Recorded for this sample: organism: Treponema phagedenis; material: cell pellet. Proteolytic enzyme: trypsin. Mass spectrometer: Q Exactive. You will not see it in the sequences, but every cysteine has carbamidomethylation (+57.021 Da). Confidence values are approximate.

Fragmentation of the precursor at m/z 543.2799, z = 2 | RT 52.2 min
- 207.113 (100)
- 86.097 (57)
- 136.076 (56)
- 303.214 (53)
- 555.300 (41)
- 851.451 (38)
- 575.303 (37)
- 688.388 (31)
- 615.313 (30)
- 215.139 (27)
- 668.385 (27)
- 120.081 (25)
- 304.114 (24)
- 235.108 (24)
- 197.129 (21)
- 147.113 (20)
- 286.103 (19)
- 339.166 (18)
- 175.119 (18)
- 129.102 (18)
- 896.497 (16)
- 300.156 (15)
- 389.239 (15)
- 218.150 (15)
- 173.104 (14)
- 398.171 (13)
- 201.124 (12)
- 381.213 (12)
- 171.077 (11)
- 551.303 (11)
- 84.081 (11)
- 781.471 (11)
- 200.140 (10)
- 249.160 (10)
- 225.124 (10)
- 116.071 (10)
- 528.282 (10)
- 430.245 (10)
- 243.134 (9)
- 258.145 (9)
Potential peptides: {"SFYLGELEK": "99%"}
Chemical formula: C51H76N10O16
Theoretical neutral mass: 1084.5441 Da
Share of listed intensity explained: 56%
Bonds covered: 5 of 8
Residues the ladder does not order: S1-F2, G5-E6, L7-E8
Peaks accounted for: a2 207.113 | imm. L/I 86.097 | imm. Y 136.076 | y7 851.451 | y5 575.303 | y6 688.388 | int EL-28 215.139 | imm. F 120.081 | b2 235.108 | y1 147.113 | y1-18 129.102 | int LGE 300.156 | y3 389.239 | b3 398.171 | imm. K-17 84.081 | int EL-18 225.124 | int EL 243.134 | y2-18 258.145